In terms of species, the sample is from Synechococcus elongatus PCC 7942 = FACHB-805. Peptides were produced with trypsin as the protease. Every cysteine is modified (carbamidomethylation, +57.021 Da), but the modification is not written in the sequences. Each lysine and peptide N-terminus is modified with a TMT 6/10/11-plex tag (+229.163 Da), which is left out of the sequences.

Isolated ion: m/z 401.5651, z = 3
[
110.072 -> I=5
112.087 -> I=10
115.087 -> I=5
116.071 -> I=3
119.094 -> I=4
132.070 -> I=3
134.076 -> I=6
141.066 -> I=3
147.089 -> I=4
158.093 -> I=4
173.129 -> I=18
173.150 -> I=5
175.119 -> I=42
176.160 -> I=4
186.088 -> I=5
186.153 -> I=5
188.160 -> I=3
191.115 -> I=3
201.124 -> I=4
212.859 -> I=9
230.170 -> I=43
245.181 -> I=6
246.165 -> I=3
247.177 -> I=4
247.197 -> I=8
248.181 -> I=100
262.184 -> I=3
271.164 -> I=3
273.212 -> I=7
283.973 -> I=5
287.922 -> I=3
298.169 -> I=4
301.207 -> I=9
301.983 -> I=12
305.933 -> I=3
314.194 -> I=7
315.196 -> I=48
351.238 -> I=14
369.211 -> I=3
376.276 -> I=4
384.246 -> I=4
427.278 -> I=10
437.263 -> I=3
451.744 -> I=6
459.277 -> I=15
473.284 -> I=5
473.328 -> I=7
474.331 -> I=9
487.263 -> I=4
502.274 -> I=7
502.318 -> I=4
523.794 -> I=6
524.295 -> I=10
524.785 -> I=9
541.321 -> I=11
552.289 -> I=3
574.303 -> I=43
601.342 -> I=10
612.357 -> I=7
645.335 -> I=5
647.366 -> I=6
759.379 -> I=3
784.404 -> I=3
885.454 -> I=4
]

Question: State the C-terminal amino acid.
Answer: R, arginine.

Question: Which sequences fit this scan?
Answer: ATGDANLRR (very strong, 99%)

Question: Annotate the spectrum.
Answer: y(5)++ 315.20 | whole tag 230.17 | b(4)+ 574.30 | y(1)+ 175.12 | b(3)+ 459.28 | y(4)-NH3+ 541.32 | immonium R-NH3 112.09 | y(3)-NH3+ 427.28 | b(1)+ 301.21 | y(5)-NH3+ 612.36 | a(1)+ 273.21 | y(2)-NH3+ 314.19 | y(8)++ 451.74 | b(5)+ 645.34 | y(1)-NH3+ 158.09 | y(8)-NH3+ 885.45 | b(2)-H2O+ 384.25 | b(6)+ 759.38 | y(7)-NH3+ 784.40 | y(4)-NH3++ 271.16